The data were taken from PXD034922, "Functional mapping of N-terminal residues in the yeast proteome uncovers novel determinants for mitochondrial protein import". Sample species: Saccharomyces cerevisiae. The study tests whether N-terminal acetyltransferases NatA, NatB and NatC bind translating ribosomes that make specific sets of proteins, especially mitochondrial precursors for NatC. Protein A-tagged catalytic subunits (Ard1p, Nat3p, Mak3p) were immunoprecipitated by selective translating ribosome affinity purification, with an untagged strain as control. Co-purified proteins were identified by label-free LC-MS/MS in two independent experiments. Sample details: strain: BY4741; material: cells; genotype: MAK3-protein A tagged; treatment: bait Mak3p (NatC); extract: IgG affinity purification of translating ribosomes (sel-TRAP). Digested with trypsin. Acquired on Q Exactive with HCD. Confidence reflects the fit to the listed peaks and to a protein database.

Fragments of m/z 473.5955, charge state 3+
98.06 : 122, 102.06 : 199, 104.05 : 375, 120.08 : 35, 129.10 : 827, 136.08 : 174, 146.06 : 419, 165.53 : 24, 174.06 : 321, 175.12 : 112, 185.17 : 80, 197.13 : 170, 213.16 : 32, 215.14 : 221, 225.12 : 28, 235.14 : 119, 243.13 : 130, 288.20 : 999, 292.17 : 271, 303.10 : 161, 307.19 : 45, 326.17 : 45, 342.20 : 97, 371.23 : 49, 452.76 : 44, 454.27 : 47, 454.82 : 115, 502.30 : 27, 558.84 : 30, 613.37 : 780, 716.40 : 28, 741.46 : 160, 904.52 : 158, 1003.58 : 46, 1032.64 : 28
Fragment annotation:
175.12	y1
288.20	y2
613.37	y5
307.19	y5++
741.46	y6
371.23	y6++
904.52	y7
452.76	y7++
1003.58	y8
502.30	y8++
558.84	y9++
174.06	b1
303.10	b2
146.06	a1
185.17	int(IV-CO)
213.16	int(IV)
215.14	int(EI-CO)
225.12	int(EI-H2O)
243.13	int(EI)
292.17	int(YK)
326.17	int(PLD)
342.20	int(EIV)
454.27	int(KPLD)
102.06	imm(E)
104.05	imm(M)
136.08	imm(Y)
Proposed peptide: (+42.01)-MEIVYKPLDIR, 99%
Chemical formula: C65H107N15O18S
Theoretical neutral mass: 1417.7639 Da
Precursor mass error: +0.5 ppm
Matched intensity: 77%
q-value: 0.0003
From protein: N-alpha-acetyltransferase 30 (MAK3, Q03503)
Protein positions: 1-11
Taxon: Saccharomyces cerevisiae
Neutral mass: 1417.765 Da
Residues the ladder does not order: P7-D9